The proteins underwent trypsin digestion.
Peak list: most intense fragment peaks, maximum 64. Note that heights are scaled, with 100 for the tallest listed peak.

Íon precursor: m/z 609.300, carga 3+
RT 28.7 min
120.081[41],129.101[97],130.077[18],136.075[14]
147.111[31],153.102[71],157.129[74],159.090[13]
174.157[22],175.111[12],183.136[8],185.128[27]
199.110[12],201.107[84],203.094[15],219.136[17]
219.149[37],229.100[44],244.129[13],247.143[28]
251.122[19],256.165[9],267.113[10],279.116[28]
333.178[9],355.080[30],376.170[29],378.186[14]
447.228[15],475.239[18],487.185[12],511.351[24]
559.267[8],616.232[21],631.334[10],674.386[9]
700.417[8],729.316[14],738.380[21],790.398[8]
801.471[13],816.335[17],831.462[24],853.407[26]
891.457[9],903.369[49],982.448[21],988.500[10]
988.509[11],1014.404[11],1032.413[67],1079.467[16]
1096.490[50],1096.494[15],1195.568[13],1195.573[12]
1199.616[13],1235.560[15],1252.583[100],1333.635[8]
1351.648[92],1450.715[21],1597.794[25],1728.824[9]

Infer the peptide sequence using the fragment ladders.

Precursor at m/z 609.300 and 3+, hence neutral mass 1824.878 Da.

y series, read from the C-terminus, beginning at water plus a proton (19.018):
y1 147.111: +128.093 = K
y 333.178: +186.067 = a gap consistent with W, or A + D, or E + G
y 447.228: +114.050 = N
y 738.380: +291.152 = a gap consistent with K + Y
y 853.407: +115.027 = D
y 982.448: +129.041 = E
y 1096.490: +114.042 = N
y 1195.568: +99.078 = V
y 1252.583: +57.015 = G
y 1351.648: +99.065 = V
y 1450.715: +99.067 = V
y 1597.794: +147.079 = F
y 1728.824: +131.030 = M
What is left from the last y ion to MH+: 97.06 = P

b ions in order from the N-terminus, measured from a proton (1.007):
b2 229.100: +228.093 = a gap consistent with D + L/I, or E + V, or M + P, or N + N
b3 376.170: +147.070 = F
b4 475.239: +99.069 = V
b 631.334: +156.095 = a gap consistent with R, or G + V

What the steps support is PMFVVGVNED<291.152>N<186.067>K; they leave the rest open.

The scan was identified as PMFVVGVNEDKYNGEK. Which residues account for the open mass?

291.152 Da is KY, whose residues add up to 291.158.
186.067 Da is GE, whose residues add up to 186.064.
Whole peptide: calculated 1824.872 Da, measured 1824.878.

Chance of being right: 0.99
Labelled peaks: 1252.583 (y11), 129.101 (y1-H2O), 1351.648 (y12), 201.107 (a2), 1096.490 (y9), 229.100 (b2), 120.081 (imm F), 219.149 (internal FV-CO), 147.111 (y1), 376.170 (b3), 279.116 (internal MF), 247.143 (internal FV), 853.407 (y7), 1597.794 (y14), 738.380 (y6), 1450.715 (y13), 982.448 (y8), 251.122 (internal MF-CO), 475.239 (b4), 1079.467 (y9-NH3), 1235.560 (y11-NH3), 447.228 (y4), 136.075 (imm Y), 378.186 (internal MFV), 244.129 (internal DK), 1195.568 (y10), 631.334 (b6), 333.178 (y3), 256.165 (internal VVG), 1728.824 (y15), 790.398 (y14-H2O^2+), 1333.635 (y12-H2O)